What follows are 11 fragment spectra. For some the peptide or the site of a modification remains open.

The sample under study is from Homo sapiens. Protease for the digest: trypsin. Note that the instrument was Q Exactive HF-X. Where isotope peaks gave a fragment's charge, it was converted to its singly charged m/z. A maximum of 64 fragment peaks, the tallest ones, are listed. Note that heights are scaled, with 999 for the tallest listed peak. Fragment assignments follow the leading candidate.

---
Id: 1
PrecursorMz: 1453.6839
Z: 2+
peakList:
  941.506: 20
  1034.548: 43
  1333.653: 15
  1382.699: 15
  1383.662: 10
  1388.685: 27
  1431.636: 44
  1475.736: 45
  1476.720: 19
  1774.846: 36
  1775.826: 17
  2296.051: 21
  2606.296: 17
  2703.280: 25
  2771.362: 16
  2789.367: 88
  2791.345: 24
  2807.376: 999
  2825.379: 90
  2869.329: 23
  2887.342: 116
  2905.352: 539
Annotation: 941.506 -> y8; 1034.548 -> b10-H3PO4; 1333.653 -> b13-H3PO4; 1431.636 -> b13; 1475.736 -> y14; 1774.846 -> y17; 2296.051 -> y21; 2606.296 -> y25-H3PO4
Peptide candidates: {"MAPTPIPTRS[Phospho]PSDSSTASTPVAEQIER": "50%", "MAPT[Phospho]PIPTRSPSDSSTASTPVAEQIER": "5%", "something unlisted": "45%"}

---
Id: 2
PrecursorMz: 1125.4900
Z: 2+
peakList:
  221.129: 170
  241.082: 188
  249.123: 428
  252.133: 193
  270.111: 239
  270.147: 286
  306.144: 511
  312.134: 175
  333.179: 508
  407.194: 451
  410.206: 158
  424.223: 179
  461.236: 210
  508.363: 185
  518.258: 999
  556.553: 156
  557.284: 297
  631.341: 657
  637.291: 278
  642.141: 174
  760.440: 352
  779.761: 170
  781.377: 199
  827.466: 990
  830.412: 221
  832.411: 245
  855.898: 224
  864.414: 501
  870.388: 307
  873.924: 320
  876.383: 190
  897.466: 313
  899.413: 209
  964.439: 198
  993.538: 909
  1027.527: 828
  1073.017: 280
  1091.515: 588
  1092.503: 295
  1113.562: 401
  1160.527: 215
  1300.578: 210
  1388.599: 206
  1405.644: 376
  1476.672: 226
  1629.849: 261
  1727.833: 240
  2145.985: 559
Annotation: 221.129 -> int(FT-CO); 249.123 -> int(FT); 252.133 -> int(TPA-H2O); 270.147 -> int(TPA); 306.144 -> b3; 333.179 -> y3; 407.194 -> b4; 461.236 -> y4; 518.258 -> y5; 631.341 -> y6; 827.466 -> y8; 830.412 -> b9-H2O; 993.538 -> y10-H3PO4; 1091.515 -> y10; 1160.527 -> y11-H3PO4; 1405.644 -> y14-H3PO4; 1476.672 -> y15-H3PO4
Peptide candidates: {"SAFTPATATGSS[Phospho]PS[Phospho]PVLGQGEK": "85%", "SAFTPATAT[Phospho]GSSPS[Phospho]PVLGQGEK": "10%", "SAFTPATATGS[Phospho]SPS[Phospho]PVLGQGEK": "5%"}

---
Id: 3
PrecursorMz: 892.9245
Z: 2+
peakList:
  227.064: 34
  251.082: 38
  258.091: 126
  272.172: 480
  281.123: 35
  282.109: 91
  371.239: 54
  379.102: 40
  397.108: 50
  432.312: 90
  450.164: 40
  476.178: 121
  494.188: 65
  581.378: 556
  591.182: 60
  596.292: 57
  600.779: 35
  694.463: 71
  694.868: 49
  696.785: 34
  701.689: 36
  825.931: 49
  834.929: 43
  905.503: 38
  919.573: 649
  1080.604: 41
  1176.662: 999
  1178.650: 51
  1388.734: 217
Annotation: 258.091 -> int(PC[Carbamidomethyl]); 272.172 -> y2; 371.239 -> y3; 379.102 -> b3-H2O; 397.108 -> b3; 581.378 -> y5; 591.182 -> b5-H2O; 694.463 -> y6; 694.868 -> y12++; 919.573 -> y8; 1176.662 -> y10; 1388.734 -> y12
Peptide candidates: {"QTS[Phospho]PDPC[Carbamidomethyl]PQLPLVPR": "85%", "QT[Phospho]SPDPC[Carbamidomethyl]PQLPLVPR": "15%"}

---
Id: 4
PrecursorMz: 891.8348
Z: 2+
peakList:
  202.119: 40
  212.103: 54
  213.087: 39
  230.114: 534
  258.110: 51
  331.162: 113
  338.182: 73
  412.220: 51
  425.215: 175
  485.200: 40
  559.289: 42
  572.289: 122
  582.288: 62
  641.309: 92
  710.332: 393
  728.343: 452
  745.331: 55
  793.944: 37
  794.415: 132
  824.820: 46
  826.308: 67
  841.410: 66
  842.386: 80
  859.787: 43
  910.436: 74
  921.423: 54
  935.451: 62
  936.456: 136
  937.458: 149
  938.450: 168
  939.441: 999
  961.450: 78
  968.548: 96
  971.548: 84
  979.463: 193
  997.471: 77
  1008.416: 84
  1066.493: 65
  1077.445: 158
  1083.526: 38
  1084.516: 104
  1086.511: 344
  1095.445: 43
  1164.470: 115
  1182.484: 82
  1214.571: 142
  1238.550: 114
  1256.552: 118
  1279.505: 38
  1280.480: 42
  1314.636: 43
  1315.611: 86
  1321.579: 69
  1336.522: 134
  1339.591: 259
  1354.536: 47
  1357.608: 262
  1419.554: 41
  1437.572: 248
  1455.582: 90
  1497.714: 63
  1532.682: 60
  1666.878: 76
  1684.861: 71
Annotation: 202.119 -> a2; 212.103 -> b2-H2O; 213.087 -> b2-NH3; 230.114 -> b2; 331.162 -> b3; 338.182 -> y2; 425.215 -> y3; 485.200 -> b5-H2O; 572.289 -> y4; 641.309 -> y5-H3PO4; 728.343 -> y6-H3PO4; 826.308 -> y6; 1008.416 -> y8-H3PO4; 1095.445 -> y9-H3PO4; 1182.484 -> y10-H3PO4; 1354.536 -> y12-H3PO4; 1455.582 -> y13-H3PO4
Peptide candidates: {"TQTGDSSS[Phospho]ISS[Phospho]FSYR": "65%", "TQTGDSS[Phospho]SISS[Phospho]FSYR": "20%", "TQTGDS[Phospho]SSISS[Phospho]FSYR": "5%"}

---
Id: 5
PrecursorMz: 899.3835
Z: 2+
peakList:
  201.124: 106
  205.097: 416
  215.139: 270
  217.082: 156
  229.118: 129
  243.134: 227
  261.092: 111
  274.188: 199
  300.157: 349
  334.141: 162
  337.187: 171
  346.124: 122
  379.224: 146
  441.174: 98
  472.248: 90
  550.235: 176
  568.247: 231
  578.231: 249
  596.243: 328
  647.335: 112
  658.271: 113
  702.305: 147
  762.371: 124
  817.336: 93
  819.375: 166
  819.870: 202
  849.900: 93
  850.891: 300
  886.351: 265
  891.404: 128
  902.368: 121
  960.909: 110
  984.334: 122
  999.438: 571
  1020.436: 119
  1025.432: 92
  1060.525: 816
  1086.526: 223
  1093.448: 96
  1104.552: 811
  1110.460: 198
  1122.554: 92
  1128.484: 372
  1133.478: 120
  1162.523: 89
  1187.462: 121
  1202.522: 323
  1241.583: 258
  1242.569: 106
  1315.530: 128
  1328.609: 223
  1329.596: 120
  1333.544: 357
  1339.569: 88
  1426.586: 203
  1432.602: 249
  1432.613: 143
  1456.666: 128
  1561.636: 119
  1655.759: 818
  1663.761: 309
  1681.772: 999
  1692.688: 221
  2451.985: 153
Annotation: 274.188 -> y2; 441.174 -> b4-H2O; 568.247 -> a5; 578.231 -> b5-H2O; 596.243 -> b5; 1104.552 -> y9-H3PO4; 1202.522 -> y9; 1241.583 -> y10-H3PO4; 1339.569 -> y10; 1426.586 -> b12-H3PO4
Peptide candidates: {"ENNTHPEWS[Phospho]FTTVR": "35%", "ENNTHPEWSFTT[Phospho]VR": "20%", "ENNTHPEWSFT[Phospho]TVR": "5%", "something unlisted": "40%"}

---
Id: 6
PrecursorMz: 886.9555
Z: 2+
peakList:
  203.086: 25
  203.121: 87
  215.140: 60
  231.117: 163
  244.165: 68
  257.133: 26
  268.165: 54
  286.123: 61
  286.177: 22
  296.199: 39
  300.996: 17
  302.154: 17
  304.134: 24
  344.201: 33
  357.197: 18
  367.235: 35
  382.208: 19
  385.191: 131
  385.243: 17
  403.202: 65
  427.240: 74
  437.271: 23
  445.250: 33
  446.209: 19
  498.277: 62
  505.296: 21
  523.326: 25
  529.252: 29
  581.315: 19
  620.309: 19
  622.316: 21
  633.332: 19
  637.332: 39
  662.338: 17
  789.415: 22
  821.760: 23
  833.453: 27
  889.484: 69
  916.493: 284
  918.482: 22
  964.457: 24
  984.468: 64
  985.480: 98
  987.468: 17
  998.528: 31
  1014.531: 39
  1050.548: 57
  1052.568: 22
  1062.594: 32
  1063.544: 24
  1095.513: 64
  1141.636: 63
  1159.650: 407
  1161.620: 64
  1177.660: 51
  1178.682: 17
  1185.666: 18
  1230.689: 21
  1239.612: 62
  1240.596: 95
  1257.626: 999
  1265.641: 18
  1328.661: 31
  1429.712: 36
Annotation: 203.121 -> a2; 215.140 -> int(IT); 231.117 -> b2; 244.165 -> y2; 268.165 -> int(ITA-H2O); 286.177 -> int(ITA); 344.201 -> b3; 385.243 -> int(VITA); 427.240 -> b4-H2O; 445.250 -> b4; 498.277 -> b5-H2O; 523.326 -> y5-H3PO4; 620.309 -> y11-H2O++; 637.332 -> int(PPVTNQ); 964.457 -> y8; 1062.594 -> y10-H3PO4; 1159.650 -> y11-H3PO4; 1230.689 -> y12-H3PO4; 1239.612 -> y11-H2O; 1240.596 -> y11-NH3; 1257.626 -> y11; 1328.661 -> y12; 1429.712 -> y13
Peptide candidates: {"MVITAPPVTNQPVT[Phospho]PK": "95%"}

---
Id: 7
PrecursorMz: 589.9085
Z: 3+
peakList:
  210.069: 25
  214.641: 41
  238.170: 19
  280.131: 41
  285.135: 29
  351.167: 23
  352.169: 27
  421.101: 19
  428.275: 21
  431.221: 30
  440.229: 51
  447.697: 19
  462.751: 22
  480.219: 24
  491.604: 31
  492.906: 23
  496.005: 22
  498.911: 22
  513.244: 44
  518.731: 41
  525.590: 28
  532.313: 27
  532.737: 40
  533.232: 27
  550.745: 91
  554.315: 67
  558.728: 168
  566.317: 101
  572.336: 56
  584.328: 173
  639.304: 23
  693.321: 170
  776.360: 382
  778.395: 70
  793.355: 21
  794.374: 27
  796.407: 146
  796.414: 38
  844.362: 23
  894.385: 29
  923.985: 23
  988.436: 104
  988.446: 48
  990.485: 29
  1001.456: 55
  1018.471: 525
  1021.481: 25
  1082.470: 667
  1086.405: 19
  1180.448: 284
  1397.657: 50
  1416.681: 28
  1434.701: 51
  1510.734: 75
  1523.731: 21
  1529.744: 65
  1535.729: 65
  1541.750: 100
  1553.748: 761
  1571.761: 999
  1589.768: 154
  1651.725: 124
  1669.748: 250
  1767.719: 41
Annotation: 214.641 -> y3++; 285.135 -> b2; 428.275 -> y3; 447.697 -> y7++; 584.328 -> y5-H3PO4; 693.321 -> b5; 776.360 -> b6-H3PO4; 796.407 -> y7-H3PO4; 894.385 -> y7; 988.436 -> b8-H3PO4; 1086.405 -> b8; 1767.719 -> p
Peptide candidates: {"HFRHDT[Phospho]PDSS[Phospho]PRR": "80%", "HFRHDT[Phospho]PDS[Phospho]SPRR": "10%"}

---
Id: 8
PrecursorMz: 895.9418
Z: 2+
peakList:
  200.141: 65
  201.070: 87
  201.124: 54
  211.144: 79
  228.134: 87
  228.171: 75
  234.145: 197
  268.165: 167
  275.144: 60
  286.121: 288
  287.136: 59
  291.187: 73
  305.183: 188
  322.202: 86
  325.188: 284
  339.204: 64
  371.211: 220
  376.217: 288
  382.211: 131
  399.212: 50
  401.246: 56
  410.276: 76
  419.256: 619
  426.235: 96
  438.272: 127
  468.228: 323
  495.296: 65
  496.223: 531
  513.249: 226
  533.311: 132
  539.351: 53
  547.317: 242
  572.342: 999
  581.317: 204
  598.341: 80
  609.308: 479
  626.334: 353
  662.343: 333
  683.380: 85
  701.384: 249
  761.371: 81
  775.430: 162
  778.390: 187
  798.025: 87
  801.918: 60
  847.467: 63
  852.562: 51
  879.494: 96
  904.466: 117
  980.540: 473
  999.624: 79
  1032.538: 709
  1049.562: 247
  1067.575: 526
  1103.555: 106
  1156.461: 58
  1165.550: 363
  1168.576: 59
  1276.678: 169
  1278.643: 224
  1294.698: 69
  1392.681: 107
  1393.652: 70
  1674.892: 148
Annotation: 200.141 -> int(LN-CO); 201.124 -> int(IS); 211.144 -> int(PL); 228.134 -> int(LN); 234.145 -> y2; 268.165 -> int(GPL); 286.121 -> b3; 305.183 -> y3; 325.188 -> int(PLN); 339.204 -> int(PVAA); 371.211 -> a4; 376.217 -> y4; 382.211 -> int(GPLN); 399.212 -> b4; 426.235 -> int(PVAAS); 438.272 -> int(PLNI); 496.223 -> b5-NH3; 513.249 -> b5; 572.342 -> y6; 598.341 -> a6; 609.308 -> b6-NH3; 626.334 -> b6; 683.380 -> y7-H2O; 701.384 -> y7; 801.918 -> y15++; 879.494 -> y9-H2O; 980.540 -> y10-H3PO4; 1067.575 -> y11-H3PO4; 1165.550 -> y11; 1278.643 -> y12; 1294.698 -> y13-H3PO4; 1392.681 -> y13
Peptide candidates: {"MGPLNIST[Phospho]PVEPVAASK": "99%"}

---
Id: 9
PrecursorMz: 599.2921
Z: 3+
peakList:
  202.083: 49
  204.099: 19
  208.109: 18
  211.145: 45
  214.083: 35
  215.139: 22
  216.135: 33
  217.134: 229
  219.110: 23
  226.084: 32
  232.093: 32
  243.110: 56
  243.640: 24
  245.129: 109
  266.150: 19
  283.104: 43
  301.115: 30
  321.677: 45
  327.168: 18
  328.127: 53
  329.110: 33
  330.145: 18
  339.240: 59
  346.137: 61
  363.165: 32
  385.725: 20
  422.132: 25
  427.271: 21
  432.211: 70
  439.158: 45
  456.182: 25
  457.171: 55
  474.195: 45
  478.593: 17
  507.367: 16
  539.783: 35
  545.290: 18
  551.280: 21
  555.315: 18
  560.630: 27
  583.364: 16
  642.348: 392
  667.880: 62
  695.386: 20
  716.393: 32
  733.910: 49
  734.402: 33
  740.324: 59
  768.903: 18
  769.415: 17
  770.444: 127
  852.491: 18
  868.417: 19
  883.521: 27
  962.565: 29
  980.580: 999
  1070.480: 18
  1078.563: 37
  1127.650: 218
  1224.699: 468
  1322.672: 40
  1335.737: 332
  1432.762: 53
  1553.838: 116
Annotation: 202.083 -> int(SN); 204.099 -> a3; 211.145 -> int(PI); 214.083 -> b3-H2O; 216.135 -> y2-H3PO4; 217.134 -> int(PF-CO); 232.093 -> b3; 243.110 -> int(NQ); 245.129 -> int(PF); 321.677 -> y6-H3PO4++; 328.127 -> b4-H2O; 329.110 -> b4-NH3; 339.240 -> int(PIK); 346.137 -> b4; 385.725 -> y7-H3PO4++; 432.211 -> y4-H3PO4; 456.182 -> b5-H2O; 457.171 -> b5-NH3; 474.195 -> b5; 539.783 -> y9++; 545.290 -> y5-H3PO4; 583.364 -> int(PFPIK); 642.348 -> y6-H3PO4; 733.910 -> y13-H3PO4++; 740.324 -> y6; 770.444 -> y7-H3PO4; 868.417 -> y7; 883.521 -> y8-H3PO4; 980.580 -> y9-H3PO4; 1078.563 -> y9; 1127.650 -> y10-H3PO4; 1224.699 -> y11-H3PO4; 1322.672 -> y11; 1553.838 -> y14-H3PO4
Peptide candidates: {"SGSNQPFPIKPLSES[Phospho]K": "60%", "SGSNQPFPIKPLS[Phospho]ESK": "40%"}

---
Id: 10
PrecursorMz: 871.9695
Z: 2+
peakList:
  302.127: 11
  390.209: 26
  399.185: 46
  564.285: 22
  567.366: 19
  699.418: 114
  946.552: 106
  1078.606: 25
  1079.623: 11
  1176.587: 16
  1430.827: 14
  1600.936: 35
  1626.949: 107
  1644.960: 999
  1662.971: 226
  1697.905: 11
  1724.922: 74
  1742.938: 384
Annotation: 390.209 -> y4; 567.366 -> b5; 699.418 -> y7; 946.552 -> b10-H3PO4; 1078.606 -> y12-H3PO4; 1176.587 -> y12; 1430.827 -> y15-H3PO4; 1742.938 -> p
Peptide candidates: {"LTPVRPAAAS[Phospho]PIVSGAR": "90%"}

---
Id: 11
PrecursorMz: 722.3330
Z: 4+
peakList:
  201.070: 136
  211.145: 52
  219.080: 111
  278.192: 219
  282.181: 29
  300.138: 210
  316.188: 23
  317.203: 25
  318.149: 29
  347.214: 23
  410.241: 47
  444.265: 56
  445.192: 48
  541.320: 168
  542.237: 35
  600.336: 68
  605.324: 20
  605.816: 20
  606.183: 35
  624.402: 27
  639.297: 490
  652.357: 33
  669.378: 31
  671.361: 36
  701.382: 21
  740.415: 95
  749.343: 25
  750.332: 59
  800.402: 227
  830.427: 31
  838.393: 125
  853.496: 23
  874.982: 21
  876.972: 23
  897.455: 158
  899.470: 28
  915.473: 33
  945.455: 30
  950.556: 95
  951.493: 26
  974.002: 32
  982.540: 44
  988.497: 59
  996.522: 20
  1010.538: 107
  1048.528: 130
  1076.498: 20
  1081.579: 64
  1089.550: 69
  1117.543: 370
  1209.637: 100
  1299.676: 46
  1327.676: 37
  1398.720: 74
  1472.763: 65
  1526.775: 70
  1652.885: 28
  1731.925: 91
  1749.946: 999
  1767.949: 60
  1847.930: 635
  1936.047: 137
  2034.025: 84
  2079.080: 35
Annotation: 600.336 -> y5; 701.382 -> y6; 830.427 -> y7; 876.972 -> y15-H2O++; 945.455 -> y8; 1076.498 -> y9; 2079.080 -> y18
Peptide candidates: {"DSPDS[Phospho]PEPPNKKPLVEMDETPQVEK": "50%", "DS[Phospho]PDSPEPPNKKPLVEMDETPQVEK": "40%"}